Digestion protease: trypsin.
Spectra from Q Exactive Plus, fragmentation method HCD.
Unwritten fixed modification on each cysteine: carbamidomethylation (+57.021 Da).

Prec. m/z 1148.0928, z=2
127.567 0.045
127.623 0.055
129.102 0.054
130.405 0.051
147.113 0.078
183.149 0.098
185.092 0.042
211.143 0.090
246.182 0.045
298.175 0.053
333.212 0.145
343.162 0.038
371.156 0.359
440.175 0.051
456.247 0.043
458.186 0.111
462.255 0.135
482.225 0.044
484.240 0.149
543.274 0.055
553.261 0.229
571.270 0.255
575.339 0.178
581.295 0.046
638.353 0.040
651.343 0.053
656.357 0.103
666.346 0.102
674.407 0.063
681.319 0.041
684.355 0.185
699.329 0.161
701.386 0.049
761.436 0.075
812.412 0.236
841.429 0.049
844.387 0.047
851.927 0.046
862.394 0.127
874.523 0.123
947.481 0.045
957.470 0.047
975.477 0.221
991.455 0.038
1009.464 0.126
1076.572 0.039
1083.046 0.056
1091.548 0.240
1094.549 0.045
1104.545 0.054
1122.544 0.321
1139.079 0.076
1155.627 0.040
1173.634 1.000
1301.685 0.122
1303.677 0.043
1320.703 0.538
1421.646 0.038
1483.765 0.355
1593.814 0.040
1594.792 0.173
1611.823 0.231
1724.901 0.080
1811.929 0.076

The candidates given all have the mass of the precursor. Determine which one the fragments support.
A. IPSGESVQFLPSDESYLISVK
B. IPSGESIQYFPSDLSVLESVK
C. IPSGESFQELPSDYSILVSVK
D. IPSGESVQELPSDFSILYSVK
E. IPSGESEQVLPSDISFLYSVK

Answer: B
How many b and y ions match? 11 for A, 25 for B, 10 for C, 10 for D and 10 for E.

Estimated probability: 99%
Annotation: y1-H2O = 129.102; y1 = 147.113; a2 = 183.149; int. PS = 185.092; b2 = 211.143; y2 = 246.182; b3 = 298.175; y3 = 333.212; int. PSGE = 371.156; a5 = 456.247; int. PSGES = 458.186; y4 = 462.255; b5 = 484.240; a6 = 543.274; b6-H2O = 553.261; b6 = 571.270; y5 = 575.339; a7 = 656.357; b7-H2O = 666.346; y6 = 674.407; b7 = 684.355; y7 = 761.436; b8 = 812.412; y8 = 874.523; a9 = 947.481; b9-H2O = 957.470; b9 = 975.477; y10 = 1076.572; y20++ = 1091.548; a10 = 1094.549; b10 = 1122.544; p-H2O++ = 1139.079; y11-H2O = 1155.627; y11 = 1173.634; y12-NH3 = 1303.677; y12 = 1320.703; b13 = 1421.646; y13 = 1483.765; y14-H2O = 1593.814; y14-NH3 = 1594.792; y14 = 1611.823; y15 = 1724.901; y16 = 1811.929